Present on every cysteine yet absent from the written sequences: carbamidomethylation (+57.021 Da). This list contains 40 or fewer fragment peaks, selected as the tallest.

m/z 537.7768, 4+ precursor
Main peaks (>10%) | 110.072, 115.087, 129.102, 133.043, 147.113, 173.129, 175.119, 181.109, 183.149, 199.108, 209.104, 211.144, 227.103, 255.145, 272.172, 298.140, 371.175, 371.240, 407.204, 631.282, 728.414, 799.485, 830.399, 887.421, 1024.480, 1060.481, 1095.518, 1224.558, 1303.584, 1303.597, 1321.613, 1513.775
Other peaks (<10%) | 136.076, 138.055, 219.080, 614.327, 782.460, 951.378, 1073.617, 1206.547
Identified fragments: 110.072 = imm. H, 129.102 = b2 2+, 133.043 = imm. C(cam), 175.119 = y1, 181.109 = int AH-CO, 183.149 = int PL-CO, 199.108 = int PE-CO, 209.104 = int AH, 211.144 = int PL, 227.103 = int PE, 255.145 = y2-NH3, 272.172 = y2, 298.140 = int PEA, 371.175 = int PLC, 371.240 = y3, 614.327 = y5, 728.414 = b6, 830.399 = y7, 887.421 = y8, 1024.480 = y9, 1095.518 = y10, 1206.547 = y11-H2O, 1224.558 = y11, 1303.597 = y12-H2O, 1321.613 = y12
Proposed peptide: KKPLCTVPEAHGSENEVPR
Probability correct: 0.99
Runners-up: -
Mods: only the fixed ones
Elemental formula: C91H150N28O30S
Calculated mass: 2147.0793 Da
Explained intensity: 79%
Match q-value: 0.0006
Precursor neutral mass: 2147.078 Da
Order taken from the database: P3-T6, S13-E14, N15-E16

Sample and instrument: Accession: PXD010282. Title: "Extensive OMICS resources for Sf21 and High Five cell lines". Organisms in this study: Spodoptera frugiperda and Trichoplusia ni. Experimental condition: strain: Sf21; material: cells; extract: tryptic peptides, high pH reversed-phase prefractionated; method: MaxQuant Andromeda peak list, HCD FTMS. Protein cleavage by trypsin. Charge deconvolution was applied to those fragments whose charge was readable.